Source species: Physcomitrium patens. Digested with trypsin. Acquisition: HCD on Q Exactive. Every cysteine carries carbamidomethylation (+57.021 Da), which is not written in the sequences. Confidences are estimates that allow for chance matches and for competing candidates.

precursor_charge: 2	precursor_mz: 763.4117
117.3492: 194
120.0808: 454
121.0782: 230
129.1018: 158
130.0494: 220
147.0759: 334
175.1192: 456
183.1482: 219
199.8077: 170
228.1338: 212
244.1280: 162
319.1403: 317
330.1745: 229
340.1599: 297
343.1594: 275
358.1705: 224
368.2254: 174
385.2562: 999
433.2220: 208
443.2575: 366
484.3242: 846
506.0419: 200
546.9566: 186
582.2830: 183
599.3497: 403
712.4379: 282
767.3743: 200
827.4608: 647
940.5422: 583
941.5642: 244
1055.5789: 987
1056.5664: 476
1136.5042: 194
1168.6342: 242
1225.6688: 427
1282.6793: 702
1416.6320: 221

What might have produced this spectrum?
SGVGGIDLDLDVPIR
Match confidence: confident, 99%

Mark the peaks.
y3 (385.2562) | y9 (1055.5789) | y4 (484.3242) | y12 (1282.6793) | y7 (827.4608) | y8 (940.5422) | y1 (175.1192) | y11 (1225.6688) | y5 (599.3497) | b5-18 (340.1599) | y6 (712.4379) | int. GGID (343.1594) | y10 (1168.6342) | a5 (330.1745) | b5 (358.1705) | int. GGI (228.1338) | y3-17 (368.2254) | b3 (244.1280)

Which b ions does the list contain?
b3 and b5.